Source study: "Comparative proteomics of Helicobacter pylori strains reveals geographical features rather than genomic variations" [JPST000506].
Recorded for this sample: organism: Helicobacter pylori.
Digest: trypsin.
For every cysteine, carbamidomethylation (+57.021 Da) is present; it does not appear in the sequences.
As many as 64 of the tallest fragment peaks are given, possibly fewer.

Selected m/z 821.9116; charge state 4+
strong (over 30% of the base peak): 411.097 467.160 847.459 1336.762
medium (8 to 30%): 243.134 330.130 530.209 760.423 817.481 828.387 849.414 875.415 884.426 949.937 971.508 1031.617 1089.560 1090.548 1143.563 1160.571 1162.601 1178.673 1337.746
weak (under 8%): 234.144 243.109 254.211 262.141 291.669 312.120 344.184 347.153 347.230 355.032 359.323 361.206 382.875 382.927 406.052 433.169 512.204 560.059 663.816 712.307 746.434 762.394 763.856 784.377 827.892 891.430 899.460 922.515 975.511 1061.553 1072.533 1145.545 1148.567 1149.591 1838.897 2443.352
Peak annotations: {"262.14": "y2", "760.42": "y7", "847.46": "y8", "975.51": "y9", "1089.56": "y10", "1160.57": "y11", "243.13": "b2", "344.18": "b3", "784.38": "b14++", "884.43": "b16++", "949.94": "b17++", "1072.53": "y10-NH3", "1143.56": "y11-NH3", "971.51": "y18-H2O++", "875.42": "b16-H2O++", "312.12": "internal-EEA-H2O", "330.13": "internal-EEA"}
Best hit: IETQTESNAHTLIEEAMLLANQSSANLLDK
Certainty: probable, 90%
Modified residues: none
Elemental formula: C138H230N38O52S
Matched intensity: 30%
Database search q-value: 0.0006
Measured neutral mass: 3283.617 Da